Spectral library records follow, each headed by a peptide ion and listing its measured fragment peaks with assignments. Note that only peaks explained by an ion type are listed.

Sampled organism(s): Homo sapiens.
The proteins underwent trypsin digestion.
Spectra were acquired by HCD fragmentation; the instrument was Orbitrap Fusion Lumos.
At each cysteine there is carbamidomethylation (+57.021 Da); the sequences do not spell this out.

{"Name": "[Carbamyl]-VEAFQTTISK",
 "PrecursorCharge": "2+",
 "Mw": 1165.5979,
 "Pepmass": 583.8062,
 "mzs": [115.086,120.081,129.102,130.087,143.081,147.113,201.123,215.140,234.145,272.124,276.135,343.161,347.229,448.277,549.325,659.371,660.357,677.386,824.454,895.495,1024.530],
 "intensities": [999,694,208,147,940,313,401,142,361,651,172,178,192,232,314,129,116,277,357,316,145],
 "ann": ["a1","imm F","y1-18","y1-17","b1","y1","int(IS)","int(TI)","y2","b2","int(FQ)","b3","y3","y4","y5","y6-18","y6-17","y6","y7","y8","y9"]}
Certainty: 0.90

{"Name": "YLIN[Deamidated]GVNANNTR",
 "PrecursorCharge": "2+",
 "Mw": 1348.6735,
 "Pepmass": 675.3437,
 "mzs": [136.076,158.092,175.119,249.160,277.155,504.254,575.291,689.331,845.424,846.427,960.450,1073.531,1074.537],
 "intensities": [999,103,210,890,547,104,133,347,387,718,427,214,719],
 "ann": ["imm Y","y1-17","y1","a2","b2","y4","y5","y6","y8","b8","y9","y10","b10"]}
Certainty: 0.99

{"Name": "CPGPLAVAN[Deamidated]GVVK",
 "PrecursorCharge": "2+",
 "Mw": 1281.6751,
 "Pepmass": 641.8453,
 "mzs": [129.102,130.086,133.043,147.113,155.082,246.183,315.111,402.273,588.339,758.445,968.585,1025.591],
 "intensities": [748,463,488,999,619,639,712,669,912,642,502,524],
 "ann": ["y1-18","y1-17","a1","y1","int(PG)","y2","b3","y4","y6","y8","y10","y11"]}
Certainty: 0.98